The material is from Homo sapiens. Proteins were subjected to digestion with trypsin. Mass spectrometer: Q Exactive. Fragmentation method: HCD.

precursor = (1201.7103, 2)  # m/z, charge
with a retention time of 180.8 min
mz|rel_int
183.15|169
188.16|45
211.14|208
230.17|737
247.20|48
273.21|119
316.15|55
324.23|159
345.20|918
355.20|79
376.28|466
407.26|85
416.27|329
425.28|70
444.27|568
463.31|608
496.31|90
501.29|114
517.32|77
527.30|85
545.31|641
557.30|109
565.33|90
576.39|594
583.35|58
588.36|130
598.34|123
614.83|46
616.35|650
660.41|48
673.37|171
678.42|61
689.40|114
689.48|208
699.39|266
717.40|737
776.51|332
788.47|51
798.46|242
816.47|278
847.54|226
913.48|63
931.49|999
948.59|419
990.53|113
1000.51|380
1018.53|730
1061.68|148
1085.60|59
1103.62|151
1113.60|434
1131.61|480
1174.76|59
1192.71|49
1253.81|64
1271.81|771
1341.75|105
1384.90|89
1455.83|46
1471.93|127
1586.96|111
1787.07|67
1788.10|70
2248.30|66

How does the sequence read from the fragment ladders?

In neutral form, the 2+ precursor at m/z 1201.7103 has a mass of 2401.406 Da.

We read the y series from the C-terminus, starting from water plus a proton (19.018):
y1 376.28: +357.26 = K(+229.16)
y2 463.31: +87.03 = S
y3 576.39: +113.08 = L/I
y4 689.48: +113.09 = L/I
y5 776.51: +87.03 = S
y6 847.54: +71.03 = A
y7 948.59: +101.05 = T
y8 1061.68: +113.09 = L/I
y9 1174.76: +113.08 = L/I
y10 1271.81: +97.05 = P
y11 1384.90: +113.09 = L/I
y12 1471.93: +87.03 = S
y13 1586.96: +115.03 = D
y15 1787.07: +200.11 = a gap that could be L/I + S, or T + V
Difference between MH+ and the last y ion: 615.34 = a stretch that the mass alone does not identify

Reading the b ions from the N-terminus, with a proton (1.007) as the start:
b1 345.20: +344.19 = D with the terminal +229.16
b2 444.27: +99.07 = V
b3 545.31: +101.04 = T
b4 616.35: +71.04 = A
b5 717.40: +101.05 = T
b6 816.47: +99.07 = V
b7 931.49: +115.02 = D
b8 1018.53: +87.04 = S
b9 1131.61: +113.08 = L/I
b11 1341.75: +210.14 = a gap that could be L/I + P

Matched to [TMT6plex]-DVTATVDSLPLITASILSK[TMT6plex], 2401.409 Da calc. The ladders do not distinguish L from I.

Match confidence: very strong
Ion assignments:
  183.15 int(LP-CO)
  211.14 int(LP)
  230.17 intact tag
  316.15 int(TVD)
  324.23 int(LPL)
  345.20 b(1)
  376.28 y(1)
  416.27 a(2)
  425.28 int(PLIT)
  444.27 b(2)
  463.31 y(2)
  496.31 int(PLITA)
  517.32 a(3)
  527.30 b(3)-H2O
  545.31 b(3)
  576.39 y(3)
  583.35 int(PLITAS)
  588.36 a(4)
  598.34 b(4)-H2O
  616.35 b(4)
  689.40 a(5)
  689.48 y(4)
  699.39 b(5)-H2O
  717.40 b(5)
  776.51 y(5)
  788.47 a(6)
  798.46 b(6)-H2O
  816.47 b(6)
  847.54 y(6)
  913.48 b(7)-H2O
  931.49 b(7)
  948.59 y(7)
  990.53 a(8)
  1000.51 b(8)-H2O
  1018.53 b(8)
  1061.68 y(8)
  1103.62 a(9)
  1113.60 b(9)-H2O
  1131.61 b(9)
  1174.76 y(9)
  1192.71 parent-H2O 2+
  1253.81 y(10)-H2O
  1271.81 y(10)
  1341.75 b(11)
  1384.90 y(11)
  1471.93 y(12)
  1586.96 y(13)
  1787.07 y(15)